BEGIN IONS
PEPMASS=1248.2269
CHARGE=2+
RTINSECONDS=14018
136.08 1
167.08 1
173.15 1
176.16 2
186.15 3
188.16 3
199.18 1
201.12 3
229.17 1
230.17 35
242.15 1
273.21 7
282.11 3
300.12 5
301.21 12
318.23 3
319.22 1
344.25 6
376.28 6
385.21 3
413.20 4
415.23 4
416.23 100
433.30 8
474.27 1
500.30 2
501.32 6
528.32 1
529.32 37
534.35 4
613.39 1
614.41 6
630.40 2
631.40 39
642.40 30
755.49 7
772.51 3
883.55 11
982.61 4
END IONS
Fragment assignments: 376.28 y1 +K(tmt), 433.30 y2 +G, 534.35 y3 +T, 631.40 y4 +P, 301.21 b1 +(tmt)-A, 416.23 b2 +D, 529.32 b3 +I, 642.40 b4 +I, 755.49 b5 +I, 883.55 b6 +Q, 982.61 b7 +V, 613.39 y4-H2O, 273.21 a1, 501.32 a3, 614.41 a4, 242.15 int(IQ), 282.11 int(PSD-H2O), 300.12 int(PSD), 413.20 int(LPSD), 230.17 tag ion
Sequence: (tmt)-ADIIIQVLPSDLIEDPTGK(tmt), probability 99%
Theoretical neutral mass: 2494.4300 Da
Mass error: +3.7 ppm
Cleavages seen: 11 of 18
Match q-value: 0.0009
Protein's organism: Emiliania huxleyi
Order not fixed by the main ion series: L8-D15

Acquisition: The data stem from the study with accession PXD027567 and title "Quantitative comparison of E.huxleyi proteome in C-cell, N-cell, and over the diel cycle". The sample material stems from Emiliania huxleyi. Peptides were produced with trypsin as the protease. Fragmentation: HCD; instrument: Q Exactive HF.